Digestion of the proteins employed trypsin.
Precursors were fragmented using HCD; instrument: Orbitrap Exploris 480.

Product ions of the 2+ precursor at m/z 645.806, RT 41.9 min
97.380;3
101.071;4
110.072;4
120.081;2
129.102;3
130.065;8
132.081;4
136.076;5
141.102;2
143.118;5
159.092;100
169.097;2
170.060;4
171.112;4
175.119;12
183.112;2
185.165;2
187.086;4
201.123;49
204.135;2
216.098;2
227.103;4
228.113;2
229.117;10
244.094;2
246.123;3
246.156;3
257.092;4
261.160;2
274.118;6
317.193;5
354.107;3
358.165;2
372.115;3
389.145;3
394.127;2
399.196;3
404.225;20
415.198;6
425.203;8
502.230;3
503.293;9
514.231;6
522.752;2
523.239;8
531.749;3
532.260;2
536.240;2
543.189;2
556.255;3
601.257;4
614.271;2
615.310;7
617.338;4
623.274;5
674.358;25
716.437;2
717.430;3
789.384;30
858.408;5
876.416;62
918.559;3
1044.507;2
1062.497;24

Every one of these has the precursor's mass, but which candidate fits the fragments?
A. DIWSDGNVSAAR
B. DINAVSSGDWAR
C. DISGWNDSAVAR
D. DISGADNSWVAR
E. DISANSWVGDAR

The answer is A.

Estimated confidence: 99%
Peaks accounted for: 175.119 -> y1, 246.156 -> y2, 317.193 -> y3, 404.225 -> y4, 503.293 -> y5, 617.338 -> y6, 674.358 -> y7, 789.384 -> y8, 876.416 -> y9, 1062.497 -> y10, 531.749 -> y10(2+), 229.117 -> b2, 415.198 -> b3, 502.230 -> b4, 858.408 -> y9-H2O, 523.239 -> y10-NH3(2+), 201.123 -> a2, 246.123 -> WS-CO internal, 274.118 -> WS internal, 389.145 -> WSD internal, 159.092 -> imm. W